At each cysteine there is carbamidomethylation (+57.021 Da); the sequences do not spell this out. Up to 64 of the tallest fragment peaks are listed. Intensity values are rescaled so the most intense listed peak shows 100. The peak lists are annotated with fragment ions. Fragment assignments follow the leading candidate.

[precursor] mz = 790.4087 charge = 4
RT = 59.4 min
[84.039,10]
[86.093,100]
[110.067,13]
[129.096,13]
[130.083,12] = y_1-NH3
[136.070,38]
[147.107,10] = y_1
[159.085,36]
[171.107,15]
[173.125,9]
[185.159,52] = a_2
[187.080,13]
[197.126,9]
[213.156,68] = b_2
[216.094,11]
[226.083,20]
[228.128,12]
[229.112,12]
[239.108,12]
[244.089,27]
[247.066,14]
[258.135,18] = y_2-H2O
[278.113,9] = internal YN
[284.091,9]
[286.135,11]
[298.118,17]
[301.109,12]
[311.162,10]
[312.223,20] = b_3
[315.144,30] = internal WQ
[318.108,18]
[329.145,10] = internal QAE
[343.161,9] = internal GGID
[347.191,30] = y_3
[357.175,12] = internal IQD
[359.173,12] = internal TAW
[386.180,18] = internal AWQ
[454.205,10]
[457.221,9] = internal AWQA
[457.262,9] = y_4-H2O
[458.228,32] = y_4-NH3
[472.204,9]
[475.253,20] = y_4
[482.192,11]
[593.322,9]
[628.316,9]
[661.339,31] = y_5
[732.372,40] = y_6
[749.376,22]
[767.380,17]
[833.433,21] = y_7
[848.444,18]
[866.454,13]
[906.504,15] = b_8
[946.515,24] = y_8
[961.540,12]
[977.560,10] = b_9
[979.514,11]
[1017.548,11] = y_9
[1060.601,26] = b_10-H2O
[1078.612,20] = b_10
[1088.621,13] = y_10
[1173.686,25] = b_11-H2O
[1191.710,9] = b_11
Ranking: {"IVVIQDHTATLYNEGGIDMAALTAWQAEK": "high"}
PTMs: none | Formula: C140H220N36O45S | Mass error: +9.6 ppm | Share of listed intensity explained: 52% | Cleavages seen: 15 of 28 | Measured neutral mass: 3157.606 Da | Order taken from the database: I1-V2, I4-T8, Y12-M19, A27-E28

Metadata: Phosphopeptide enrichment by HAMMOC (hydroxy acid-modified metal oxide chromatography) followed by LC-MS/MS; some runs analyse a precipitate fraction. The peptides result from digestion with trypsin.